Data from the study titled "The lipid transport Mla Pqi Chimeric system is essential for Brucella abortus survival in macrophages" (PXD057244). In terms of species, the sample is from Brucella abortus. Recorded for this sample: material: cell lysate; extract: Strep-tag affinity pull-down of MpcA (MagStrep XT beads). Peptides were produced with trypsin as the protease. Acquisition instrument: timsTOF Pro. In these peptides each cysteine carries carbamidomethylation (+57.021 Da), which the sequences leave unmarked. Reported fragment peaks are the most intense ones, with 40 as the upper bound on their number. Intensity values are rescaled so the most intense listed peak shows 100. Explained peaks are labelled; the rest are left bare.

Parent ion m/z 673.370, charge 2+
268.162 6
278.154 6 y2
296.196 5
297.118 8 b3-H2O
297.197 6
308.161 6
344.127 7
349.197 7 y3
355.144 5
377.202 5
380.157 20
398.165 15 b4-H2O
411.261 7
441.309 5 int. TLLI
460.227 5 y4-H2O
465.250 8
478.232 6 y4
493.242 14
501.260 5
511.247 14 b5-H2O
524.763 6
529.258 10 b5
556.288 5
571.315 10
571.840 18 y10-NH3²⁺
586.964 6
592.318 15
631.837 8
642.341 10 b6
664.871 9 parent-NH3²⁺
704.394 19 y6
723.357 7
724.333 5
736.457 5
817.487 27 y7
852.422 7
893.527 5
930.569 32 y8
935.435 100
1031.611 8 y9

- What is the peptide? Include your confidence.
  EGQTLLIIEAMK - very likely

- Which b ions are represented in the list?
  b5 and b6.

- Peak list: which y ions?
  y2, y3, y4, y6, y7, y8 and y9.